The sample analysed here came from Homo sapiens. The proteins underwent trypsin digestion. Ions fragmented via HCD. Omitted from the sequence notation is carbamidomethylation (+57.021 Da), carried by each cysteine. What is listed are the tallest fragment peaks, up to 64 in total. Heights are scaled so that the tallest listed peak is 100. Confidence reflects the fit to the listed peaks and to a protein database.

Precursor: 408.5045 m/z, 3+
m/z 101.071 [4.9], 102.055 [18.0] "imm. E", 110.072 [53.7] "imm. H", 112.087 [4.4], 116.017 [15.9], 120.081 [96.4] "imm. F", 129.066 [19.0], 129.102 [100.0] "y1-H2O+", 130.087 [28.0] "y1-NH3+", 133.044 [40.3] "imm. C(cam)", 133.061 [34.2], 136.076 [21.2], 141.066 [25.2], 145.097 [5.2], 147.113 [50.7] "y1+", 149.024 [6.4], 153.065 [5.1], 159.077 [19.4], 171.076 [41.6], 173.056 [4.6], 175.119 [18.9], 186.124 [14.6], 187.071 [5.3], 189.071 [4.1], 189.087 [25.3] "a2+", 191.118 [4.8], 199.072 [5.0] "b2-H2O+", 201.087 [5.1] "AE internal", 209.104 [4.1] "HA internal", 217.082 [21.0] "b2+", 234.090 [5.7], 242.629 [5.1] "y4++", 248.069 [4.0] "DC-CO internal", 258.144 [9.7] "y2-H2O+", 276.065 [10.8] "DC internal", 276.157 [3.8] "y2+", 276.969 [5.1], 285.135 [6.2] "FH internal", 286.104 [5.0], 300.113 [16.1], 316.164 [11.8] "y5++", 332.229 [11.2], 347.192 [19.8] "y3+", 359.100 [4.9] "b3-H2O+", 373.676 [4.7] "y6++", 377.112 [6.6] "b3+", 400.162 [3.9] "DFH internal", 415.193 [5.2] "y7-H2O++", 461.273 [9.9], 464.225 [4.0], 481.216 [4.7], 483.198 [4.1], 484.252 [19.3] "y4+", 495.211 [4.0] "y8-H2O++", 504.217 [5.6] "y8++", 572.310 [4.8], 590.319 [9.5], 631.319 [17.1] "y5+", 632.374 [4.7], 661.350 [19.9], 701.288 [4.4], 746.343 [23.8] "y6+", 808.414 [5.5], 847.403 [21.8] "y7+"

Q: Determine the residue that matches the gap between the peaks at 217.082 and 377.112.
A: The residue matching the gap of 160.030 is cysteine (C) with carbamidomethylation, residue mass 160.031.

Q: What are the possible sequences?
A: TDCTDFHAEK (0.99)

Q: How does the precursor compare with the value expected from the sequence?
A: The expected m/z is 408.5048, making the error -0.6 ppm.